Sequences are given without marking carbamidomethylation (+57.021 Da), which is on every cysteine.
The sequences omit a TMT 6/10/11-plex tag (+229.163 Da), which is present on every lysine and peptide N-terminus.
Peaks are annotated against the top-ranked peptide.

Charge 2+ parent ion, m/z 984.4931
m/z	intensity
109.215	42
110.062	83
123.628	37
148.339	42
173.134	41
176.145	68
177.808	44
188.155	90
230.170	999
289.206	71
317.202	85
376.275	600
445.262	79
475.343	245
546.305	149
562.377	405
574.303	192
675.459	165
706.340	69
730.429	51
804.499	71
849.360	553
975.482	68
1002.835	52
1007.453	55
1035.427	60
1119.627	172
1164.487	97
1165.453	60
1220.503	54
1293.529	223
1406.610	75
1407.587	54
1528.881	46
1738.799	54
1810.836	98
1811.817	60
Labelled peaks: 376.275 (y1), 475.343 (y2), 562.377 (y3), 675.459 (y4), 804.499 (y5), 1119.627 (y7), 317.202 (b1), 445.262 (b2), 574.303 (b3), 849.360 (b5), 1164.487 (b7), 1293.529 (b8), 1406.610 (b9), 289.206 (a1), 546.305 (a3), 975.482 (prec-H2O 2+), 230.170 (whole tag)
Matches:
#1 SQECDWEEISVK - 99%
Monoisotopic mass: 1966.9712 Da; Precursor mass error: +0.2 ppm; Bond coverage: 9 of 11; Protein: Periplakin (PPL, O60437); Taxon: Homo sapiens

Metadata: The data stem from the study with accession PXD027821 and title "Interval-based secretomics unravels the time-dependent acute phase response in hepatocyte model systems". Species: Homo sapiens. Secretomes dried, processed by SP3, digested with trypsin/LysC, TMT-labelled, pooled, high-pH reversed-phase fractionated into 8 fractions; nanoLC C18 50 cm, DDA on Q Exactive Plus or Orbitrap Fusion Lumos. The proteins were cleaved with trypsin.